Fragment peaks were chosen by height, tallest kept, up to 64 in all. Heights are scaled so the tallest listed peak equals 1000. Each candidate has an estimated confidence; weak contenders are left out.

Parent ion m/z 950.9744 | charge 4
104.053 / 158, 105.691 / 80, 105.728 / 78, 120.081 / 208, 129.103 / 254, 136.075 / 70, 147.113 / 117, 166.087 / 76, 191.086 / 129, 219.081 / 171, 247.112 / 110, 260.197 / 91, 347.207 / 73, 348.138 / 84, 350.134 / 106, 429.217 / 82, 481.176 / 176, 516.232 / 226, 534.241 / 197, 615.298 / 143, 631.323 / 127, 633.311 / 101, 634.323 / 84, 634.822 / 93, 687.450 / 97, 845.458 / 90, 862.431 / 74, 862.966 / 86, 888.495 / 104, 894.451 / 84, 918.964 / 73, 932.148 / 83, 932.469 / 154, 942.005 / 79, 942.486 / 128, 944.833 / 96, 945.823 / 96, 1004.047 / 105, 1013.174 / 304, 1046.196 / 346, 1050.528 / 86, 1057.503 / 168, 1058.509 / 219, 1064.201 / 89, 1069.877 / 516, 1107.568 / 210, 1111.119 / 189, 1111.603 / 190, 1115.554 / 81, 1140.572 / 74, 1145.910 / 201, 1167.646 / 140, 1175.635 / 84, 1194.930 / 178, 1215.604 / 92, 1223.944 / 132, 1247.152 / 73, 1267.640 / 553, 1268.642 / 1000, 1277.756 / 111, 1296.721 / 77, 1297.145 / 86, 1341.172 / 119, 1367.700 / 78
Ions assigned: 104.053 [immonium M], 120.081 [immonium F], 191.086 [a2], 219.081 [b2], 347.207 [y3], 348.138 [b3-H2O], 350.134 [int. SFD], 481.176 [b4], 862.431 [y8], 862.966 [y16 2+], 894.451 [y25 3+], 918.964 [y17-NH3 2+], 932.148 [y26 3+], 1013.174 [y28 3+], 1046.196 [y29 3+], 1069.877 [y30 3+], 1107.568 [y31 3+], 1115.554 [y20 2+], 1145.910 [y32 3+], 1175.635 [y11], 1194.930 [y33 3+], 1215.604 [y22 2+], 1223.944 [y34 3+], 1341.172 [y25 2+]
ID: MSFDLAVNELGGHSLMMNEGEIHLGKKESIADTAR (90%)
Mods: none
Elemental formula: C161H262N46O54S3
Theoretical neutral mass: 3799.8332 Da
Mass error: +9.3 ppm
Matched intensity: 39%
Bond coverage: 15 of 34

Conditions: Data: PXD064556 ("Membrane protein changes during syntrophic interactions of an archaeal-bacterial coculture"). The study's record names Nitratidesulfovibrio vulgaris str. Hildenborough and Methanococcus maripaludis S2. Proteins were proteolysed with trypsin. The instrument in this experiment was Orbitrap Exploris 480; ions were fragmented by HCD.